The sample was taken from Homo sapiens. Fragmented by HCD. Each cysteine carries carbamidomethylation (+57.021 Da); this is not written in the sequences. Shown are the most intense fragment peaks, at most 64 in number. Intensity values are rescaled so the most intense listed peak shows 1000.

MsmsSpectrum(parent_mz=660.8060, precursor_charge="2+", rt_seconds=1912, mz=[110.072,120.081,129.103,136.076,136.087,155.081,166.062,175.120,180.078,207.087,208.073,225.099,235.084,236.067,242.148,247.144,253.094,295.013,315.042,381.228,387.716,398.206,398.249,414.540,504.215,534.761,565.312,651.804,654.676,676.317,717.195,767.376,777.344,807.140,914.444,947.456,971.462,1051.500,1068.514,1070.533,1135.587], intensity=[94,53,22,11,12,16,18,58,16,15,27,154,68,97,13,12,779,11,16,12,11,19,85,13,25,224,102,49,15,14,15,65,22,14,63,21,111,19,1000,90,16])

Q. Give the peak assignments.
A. 175.120 is y1 +R, 565.312 is y4 +QVY, 767.376 is y6 +SD, 914.444 is y7 +F, 971.462 is y8 +G, 1068.514 is y9 +P, 534.761 is y9^2+, 253.094 is b2 +DH, 1051.500 is y9-NH3, 235.084 is b2-H2O, 225.099 is a2, 651.804 is precursor-H2O^2+, 155.081 is PG internal, 504.215 is PGFSD internal, 110.072 is immonium H, 120.081 is immonium F, 136.076 is immonium Y

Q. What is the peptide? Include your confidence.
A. DHPGFSDQVYR 99%

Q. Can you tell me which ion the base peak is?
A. mz=1068.514; ion=y9; description=the last 9 residues (PGFSDQVYR), charge 1+

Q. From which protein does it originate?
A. Tyrosine 3-monooxygenase (TH, P07101), residues 221 to 231.

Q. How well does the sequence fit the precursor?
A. theoretical_mz=660.8020; error=+6.0 ppm.